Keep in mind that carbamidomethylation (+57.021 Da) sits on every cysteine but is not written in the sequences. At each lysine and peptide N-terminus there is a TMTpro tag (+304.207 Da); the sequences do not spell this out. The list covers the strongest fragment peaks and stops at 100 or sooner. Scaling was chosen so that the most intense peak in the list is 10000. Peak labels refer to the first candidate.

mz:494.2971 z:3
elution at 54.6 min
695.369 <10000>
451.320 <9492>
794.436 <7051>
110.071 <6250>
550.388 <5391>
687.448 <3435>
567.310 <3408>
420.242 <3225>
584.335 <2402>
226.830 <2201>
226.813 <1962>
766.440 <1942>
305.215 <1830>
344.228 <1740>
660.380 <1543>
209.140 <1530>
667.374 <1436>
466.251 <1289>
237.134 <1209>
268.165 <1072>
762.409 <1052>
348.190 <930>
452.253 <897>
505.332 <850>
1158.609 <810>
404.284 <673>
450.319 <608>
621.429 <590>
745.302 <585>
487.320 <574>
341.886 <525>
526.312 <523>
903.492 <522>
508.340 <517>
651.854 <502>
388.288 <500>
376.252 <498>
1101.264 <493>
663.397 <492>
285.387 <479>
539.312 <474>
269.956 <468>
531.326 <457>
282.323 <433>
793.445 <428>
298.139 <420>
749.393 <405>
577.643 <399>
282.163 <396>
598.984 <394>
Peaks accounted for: 695.37 (b(3)) | 451.32 (y(1)) | 794.44 (b(4)) | 110.07 (imm(H)) | 550.39 (y(2)) | 687.45 (y(3)) | 567.31 (b(2)) | 420.24 (b(1)) | 766.44 (a(4)) | 305.22 (whole tag) | 344.23 (y(3)^2) | 209.14 (int VH-CO) | 667.37 (a(3)) | 466.25 (b(5)^2) | 237.13 (int VH) | 539.31 (a(2)) | 531.33 (y(6)^2)
Best hit: DFQVHVK
Probability correct: 0.99
Modified residues: only the fixed ones; Theoretical neutral mass: 1479.8695 Da; Precursor error: -0.0 ppm; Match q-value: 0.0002; Protein: HTH lysR-type domain-containing protein (Bd3688, Q6MH68); Protein positions: 214-220; Taxon: Bdellovibrio bacteriovorus; Measured neutral mass: 1479.869 Da; Residues the ladder does not order: none

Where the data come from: Derived from Bdellovibrio bacteriovorus HD100. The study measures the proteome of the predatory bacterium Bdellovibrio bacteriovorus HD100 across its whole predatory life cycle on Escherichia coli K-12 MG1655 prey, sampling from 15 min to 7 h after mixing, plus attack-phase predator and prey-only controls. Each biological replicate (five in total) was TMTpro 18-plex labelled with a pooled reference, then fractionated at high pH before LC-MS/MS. Experimental condition: strain: HD100 and K-12 MG1655; material: cell pellet; genotype: wild type; medium: Ca/HEPES buffer. Enzymatic digestion was performed using trypsin. Acquired on Orbitrap Fusion Lumos.